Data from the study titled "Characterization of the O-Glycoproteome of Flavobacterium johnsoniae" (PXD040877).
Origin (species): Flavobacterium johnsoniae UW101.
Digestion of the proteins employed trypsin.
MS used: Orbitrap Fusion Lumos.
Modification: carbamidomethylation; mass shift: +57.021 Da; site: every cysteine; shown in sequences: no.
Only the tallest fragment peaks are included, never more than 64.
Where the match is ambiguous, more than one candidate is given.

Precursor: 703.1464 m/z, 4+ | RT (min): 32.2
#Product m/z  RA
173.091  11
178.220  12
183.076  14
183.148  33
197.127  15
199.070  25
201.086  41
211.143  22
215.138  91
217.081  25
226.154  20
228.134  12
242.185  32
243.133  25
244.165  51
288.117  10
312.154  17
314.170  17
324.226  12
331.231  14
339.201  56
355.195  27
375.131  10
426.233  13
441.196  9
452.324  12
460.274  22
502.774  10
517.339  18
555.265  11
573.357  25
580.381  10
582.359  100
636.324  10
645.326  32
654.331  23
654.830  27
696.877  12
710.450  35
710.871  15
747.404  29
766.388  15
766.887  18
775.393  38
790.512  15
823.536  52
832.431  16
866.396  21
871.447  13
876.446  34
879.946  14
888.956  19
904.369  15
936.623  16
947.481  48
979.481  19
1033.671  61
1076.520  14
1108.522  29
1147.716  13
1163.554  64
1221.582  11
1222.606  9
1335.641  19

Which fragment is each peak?
582.359: y5, 215.138: internal TI, 1033.671: y9, 339.201: internal PIQ, 823.536: y7, 244.165: y2, 201.086: b2, 775.393: b14++, 710.450: y6, 183.148: internal PI-CO, 242.185: internal LK, 645.326: b12-H2O++, 355.195: y3-NH3, 654.830: b12++ M+1, 243.133: internal EI, 199.070: internal SE-H2O, 217.081: internal SE, 654.331: b12++, 211.143: internal PI, 226.154: y2-H2O, 888.956: b16++, 517.339: y9++, 766.887: b14-NH3++, 314.170: b3, 936.623: y8, 197.127: internal TI-H2O, 766.388: b14-H2O++, 710.871: b13++, 879.946: b16-H2O++, 183.076: b2-H2O, 426.233: internal PTIN, 1147.716: y10, 228.134: internal IN, 324.226: internal PIL, 452.324: internal PILK, 173.091: a2, 502.774: b9++

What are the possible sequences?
{"EALKPTINHSSEIELNPILKPIQPK": 0.99}

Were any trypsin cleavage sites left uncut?
None.

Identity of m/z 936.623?
Ion: y8. m/z: 936.623. Corresponds to the last 8 residues (ILKPIQPK), charge 1+.

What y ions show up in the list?
y2, y5, y6, y7, y8, y9 and y10.